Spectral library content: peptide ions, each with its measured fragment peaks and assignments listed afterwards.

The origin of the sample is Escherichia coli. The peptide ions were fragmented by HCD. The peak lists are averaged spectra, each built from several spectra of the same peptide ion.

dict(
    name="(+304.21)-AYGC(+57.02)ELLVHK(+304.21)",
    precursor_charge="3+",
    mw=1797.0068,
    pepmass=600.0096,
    peaks=[(101.072, 136), (102.056, 236, "Imm-E"), (110.072, 838, "Imm-H"), (133.044, 138, "Imm-C(cam)"), (136.076, 217, "Imm-Y"), (139.087, 182), (141.094, 149), (141.103, 168), (143.100, 249), (143.110, 84), (145.101, 685), (145.110, 112), (147.109, 250), (149.117, 177), (153.109, 88), (157.098, 129), (158.082, 163), (159.104, 153), (160.088, 178), (161.111, 171), (162.095, 211), (163.098, 1000), (163.112, 240), (165.118, 281), (166.102, 884), (175.120, 281), (176.115, 101), (194.126, 204), (199.072, 77), (201.184, 847), (203.185, 253), (205.191, 258), (219.194, 708), (221.195, 168), (223.202, 205), (226.120, 81), (259.094, 175), (261.101, 89), (284.126, 75), (294.692, 588, "y2++"), (305.210, 334, "tag ion"), (307.206, 903), (323.221, 459), (344.225, 104, "y3++"), (376.248, 468, "b1"), (440.280, 78), (451.318, 801, "y1"), (505.297, 77), (522.354, 135), (539.313, 146, "b2"), (588.376, 439, "y2"), (596.336, 146, "b3"), (598.343, 71), (604.359, 80), (625.870, 123), (665.358, 81, "b9-H2O++"), (687.452, 154, "y3"), (710.391, 79), (756.360, 108, "b4"), (885.407, 417, "b5"), (911.479, 101), (998.491, 253, "b6"), (1111.580, 137, "b7"), (1112.568, 76, "b7 isotope")]
)
Estimated probability: 99%

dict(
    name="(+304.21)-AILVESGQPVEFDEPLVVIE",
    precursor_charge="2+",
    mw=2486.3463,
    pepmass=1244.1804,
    peaks=[(102.056, 55, "Imm-E"), (122.518, 54), (143.102, 44), (145.101, 47), (148.062, 66, "y1"), (169.135, 355, "internal PV-CO"), (171.151, 56, "internal VV-CO"), (183.151, 624, "internal PL-CO"), (185.167, 200, "internal LV-CO"), (197.130, 267, "internal PV"), (199.146, 86, "internal VV"), (201.185, 40), (209.094, 41, "internal EP-H2O"), (211.146, 980, "internal PL"), (213.162, 123, "internal LV"), (219.195, 51), (227.104, 69, "internal EP"), (229.121, 47, "internal VE"), (245.079, 171, "internal DE"), (259.111, 52), (261.147, 170, "y2"), (263.105, 107, "internal FD"), (273.121, 68, "internal SGQ"), (282.220, 77), (294.184, 50), (305.212, 70, "tag ion"), (310.215, 568, "internal PLV"), (326.174, 451, "internal PVE"), (342.133, 152, "internal DEP"), (374.137, 100, "internal EFD-H2O"), (376.250, 613, "b1"), (381.289, 90), (392.148, 129, "internal EFD"), (393.253, 43), (409.284, 212, "internal PLVV"), (455.219, 55, "internal DEPL"), (461.340, 84, "a2"), (473.245, 87, "internal PVEF"), (489.203, 47, "internal FDEP"), (489.335, 572, "b2"), (521.193, 48, "internal EFDE"), (570.256, 52), (574.425, 57, "a3"), (588.272, 260, "internal PVEFD"), (600.355, 53), (602.420, 577, "b3"), (649.890, 41), (689.320, 39), (699.303, 42), (701.489, 502, "b4"), (717.316, 175, "internal PVEFDE"), (814.368, 41), (830.534, 379, "b5"), (917.567, 149, "b6"), (956.580, 53, "b7-H2O"), (974.589, 127, "b7"), (991.615, 188), (1074.653, 124, "a8"), (1084.640, 48, "b8-H2O"), (1102.648, 1000, "b8"), (1298.773, 152, "b10"), (1427.816, 119, "b11"), (1689.914, 43, "b13"), (1818.960, 91, "b14")]
)
Estimated probability: 99%

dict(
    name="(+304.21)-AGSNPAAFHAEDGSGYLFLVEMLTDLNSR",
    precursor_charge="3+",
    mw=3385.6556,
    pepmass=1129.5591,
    peaks=[(110.073, 1000, "Imm-H"), (136.077, 199, "Imm-Y"), (141.094, 68), (141.104, 73), (143.101, 81), (145.101, 105), (145.111, 62), (147.111, 81), (175.121, 160, "y1"), (201.185, 208), (205.192, 82), (209.106, 113, "internal HA"), (219.195, 182), (223.202, 81), (249.055, 94), (259.095, 142), (285.137, 74, "internal FH"), (305.212, 113, "tag ion"), (356.174, 67, "internal AFH"), (366.207, 148), (376.249, 319, "b1"), (401.724, 172), (418.297, 71), (437.246, 85), (451.319, 99), (453.178, 69, "internal HAED"), (489.282, 399, "y4"), (517.368, 78), (520.303, 78, "b3"), (565.307, 110), (579.307, 215, "b9++"), (614.829, 154, "b10++"), (635.353, 139), (679.343, 111, "b11++"), (679.859, 83), (705.361, 134, "y6"), (736.865, 135, "b12++"), (765.376, 81, "b13++"), (803.455, 87), (808.886, 71, "b14++"), (818.451, 105, "y7"), (828.395, 110, "b15-H2O++"), (837.403, 144, "b15++"), (873.480, 385, "b7"), (904.937, 229), (918.934, 178, "b16++"), (919.433, 265, "b16++ isotope"), (949.483, 209, "y8"), (975.474, 181, "b17++"), (992.542, 66, "a8"), (1020.548, 358, "b8"), (1049.012, 87, "b18++"), (1049.505, 125, "b18++ isotope"), (1050.024, 91, "b18++ 2nd isotope"), (1078.528, 296, "y9"), (1177.601, 298, "y10"), (1290.684, 213, "y11"), (1437.757, 254, "y12"), (1550.843, 111, "y13"), (1552.823, 74), (1770.930, 84, "y15"), (1771.884, 78), (1914.968, 108, "y17"), (2159.005, 65)]
)
Estimated probability: 99%

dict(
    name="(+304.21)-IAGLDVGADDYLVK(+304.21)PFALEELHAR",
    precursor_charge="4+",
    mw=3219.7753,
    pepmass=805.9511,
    peaks=[(101.072, 135, "internal AG-CO"), (110.072, 381, "Imm-H"), (129.067, 111, "internal AG"), (136.077, 994, "Imm-Y"), (139.088, 132), (141.094, 101), (141.103, 150), (143.101, 244), (145.101, 260), (145.111, 149), (147.109, 198), (149.117, 119), (157.098, 103, "internal VG"), (163.112, 88), (166.103, 92, "y4+++"), (171.114, 276, "internal GL"), (175.120, 199, "y1"), (181.098, 150), (187.109, 102), (199.109, 134), (201.184, 444), (203.185, 113), (205.192, 134), (217.135, 112, "internal PF-CO"), (219.195, 419), (221.196, 98), (223.202, 106), (226.120, 128), (244.094, 102, "internal GAD"), (245.130, 124, "internal PF"), (246.158, 82, "y2"), (259.094, 84, "internal EE"), (286.142, 105, "internal GLD"), (305.212, 415, "tag ion"), (316.169, 84, "internal PFA"), (323.222, 148), (357.179, 141, "internal AGLD"), (359.123, 132, "internal GADD"), (388.286, 117), (418.297, 648, "b1"), (440.283, 83), (451.318, 282), (461.302, 251), (465.784, 85), (489.335, 303, "b2"), (496.303, 130, "y4"), (546.357, 347, "b3"), (560.374, 130), (625.346, 126, "y5"), (659.445, 188, "b4"), (754.391, 157, "y6"), (774.469, 911, "b5"), (807.972, 178, "y11++"), (857.508, 150, "y12++"), (867.475, 161, "y7"), (873.541, 218, "b6"), (914.047, 112, "y13++"), (930.567, 180, "b7"), (938.513, 145, "y8"), (996.075, 95), (1002.562, 83), (1085.573, 107, "y9"), (1182.636, 1000, "y10"), (1231.653, 300, "b10")]
)
Estimated probability: 99%